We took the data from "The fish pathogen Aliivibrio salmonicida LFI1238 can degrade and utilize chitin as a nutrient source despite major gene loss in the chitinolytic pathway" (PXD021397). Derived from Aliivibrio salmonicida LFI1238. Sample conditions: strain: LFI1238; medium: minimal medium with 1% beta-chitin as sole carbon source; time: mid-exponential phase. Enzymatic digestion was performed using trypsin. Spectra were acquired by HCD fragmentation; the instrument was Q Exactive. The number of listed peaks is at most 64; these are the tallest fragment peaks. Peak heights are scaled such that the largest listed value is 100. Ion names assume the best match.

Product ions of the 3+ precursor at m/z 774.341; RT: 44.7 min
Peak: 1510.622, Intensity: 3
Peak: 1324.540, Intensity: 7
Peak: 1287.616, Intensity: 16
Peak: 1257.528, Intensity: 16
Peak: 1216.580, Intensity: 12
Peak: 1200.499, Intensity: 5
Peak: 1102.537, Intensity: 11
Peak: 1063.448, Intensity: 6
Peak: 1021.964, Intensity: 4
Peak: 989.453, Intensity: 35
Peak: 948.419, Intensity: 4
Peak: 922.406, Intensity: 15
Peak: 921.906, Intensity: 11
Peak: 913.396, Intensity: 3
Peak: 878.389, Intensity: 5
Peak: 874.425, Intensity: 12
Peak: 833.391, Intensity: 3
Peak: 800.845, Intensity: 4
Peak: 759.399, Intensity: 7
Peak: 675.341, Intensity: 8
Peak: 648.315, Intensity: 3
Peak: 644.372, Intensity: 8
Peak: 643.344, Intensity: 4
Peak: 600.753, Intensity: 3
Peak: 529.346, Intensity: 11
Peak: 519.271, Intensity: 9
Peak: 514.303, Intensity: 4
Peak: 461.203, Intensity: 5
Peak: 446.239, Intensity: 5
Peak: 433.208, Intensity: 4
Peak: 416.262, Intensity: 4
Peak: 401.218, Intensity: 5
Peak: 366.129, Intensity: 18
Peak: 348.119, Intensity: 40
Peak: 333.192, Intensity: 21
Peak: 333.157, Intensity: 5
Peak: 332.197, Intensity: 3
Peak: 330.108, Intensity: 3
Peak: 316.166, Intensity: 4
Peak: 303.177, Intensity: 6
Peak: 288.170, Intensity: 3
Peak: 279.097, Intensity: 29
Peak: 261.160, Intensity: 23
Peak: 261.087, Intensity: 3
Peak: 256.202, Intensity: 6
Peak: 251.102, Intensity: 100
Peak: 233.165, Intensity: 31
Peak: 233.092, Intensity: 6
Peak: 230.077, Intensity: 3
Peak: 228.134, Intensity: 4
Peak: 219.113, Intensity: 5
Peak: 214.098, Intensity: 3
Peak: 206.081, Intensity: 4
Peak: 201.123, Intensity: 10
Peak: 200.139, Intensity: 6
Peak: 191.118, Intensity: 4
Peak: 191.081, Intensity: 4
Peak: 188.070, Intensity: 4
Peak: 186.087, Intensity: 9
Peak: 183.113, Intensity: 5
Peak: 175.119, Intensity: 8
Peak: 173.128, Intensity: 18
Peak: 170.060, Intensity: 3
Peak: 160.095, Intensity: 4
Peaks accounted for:
333.19 y2+
519.27 y3+
648.32 y4+
833.39 y6+
948.42 y7+
1063.45 y8+
1200.50 y9+
600.75 y9++
1257.53 y10+
878.39 y15++
921.91 y16++
1021.96 y18++
279.10 b2+
366.13 b3+
316.17 y2-NH3+
913.40 y16-NH3++
261.09 b2-H2O+
348.12 b3-H2O+
461.20 b4-H2O+
251.10 a2+
173.13 internal-SI-CO
183.11 internal-SI-H2O
186.09 internal-NA
200.14 internal-NL-CO
201.12 internal-SI
228.13 internal-NL
230.08 internal-DN
922.41 y16++ 13C
Leading candidate: DYSISGVDNLGHDDNAEWWK
Confidence in the match: 0.99
Molecular formula: C102H141N27O36 | Calculated monoisotopic mass: 2320.0033 Da | Explained intensity: 56% | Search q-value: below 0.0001 | Source protein: Iron ion ABC transporter, periplasmic component (VSAL_p320_27, B6ET68) | Location: 209-228 | Protein's organism: Aliivibrio salmonicida | Precursor neutral mass: 2320.001 Da | Order taken from the database: D1-Y2, G6-L10, N15-A16, W19-K20